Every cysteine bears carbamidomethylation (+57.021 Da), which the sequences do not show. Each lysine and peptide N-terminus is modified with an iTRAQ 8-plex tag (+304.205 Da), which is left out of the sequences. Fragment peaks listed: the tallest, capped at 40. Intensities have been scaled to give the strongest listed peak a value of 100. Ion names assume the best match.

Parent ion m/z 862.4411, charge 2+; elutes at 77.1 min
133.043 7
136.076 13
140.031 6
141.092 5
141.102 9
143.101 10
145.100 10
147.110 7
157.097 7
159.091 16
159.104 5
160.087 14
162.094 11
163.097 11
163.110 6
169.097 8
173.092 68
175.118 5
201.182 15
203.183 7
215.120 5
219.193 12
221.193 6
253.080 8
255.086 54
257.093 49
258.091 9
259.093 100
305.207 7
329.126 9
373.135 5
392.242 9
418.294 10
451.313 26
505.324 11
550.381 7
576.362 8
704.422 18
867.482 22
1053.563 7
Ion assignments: 173.092 y2 +PG; 392.242 b1 +S; 505.324 b2 +I; 576.362 b3 +A; 704.422 b4 +Q; 867.482 b5 +Y; 1053.563 b6 +W; 329.126 CPA internal; 133.043 imm. C(cam); 136.076 imm. Y; 159.091 imm. W
Interpretation: SIAQYWLGCPAPG
ID confidence: firm
Mods: only the fixed ones
Elemental formula: C72[13C]7H118N19[15N]O21S
Precursor mass error: -1.7 ppm
Matched intensity: 30%
Backbone bonds with an ion: 7 of 12
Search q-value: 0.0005
Measured neutral mass: 1722.868 Da

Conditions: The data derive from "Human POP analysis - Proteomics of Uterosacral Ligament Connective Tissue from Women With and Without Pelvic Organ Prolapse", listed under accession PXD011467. Taxon: Homo sapiens. Recorded for this sample: material: uterosacral ligament connective tissue. Proteolytic enzyme: trypsin. Analysis was carried out on Q Exactive.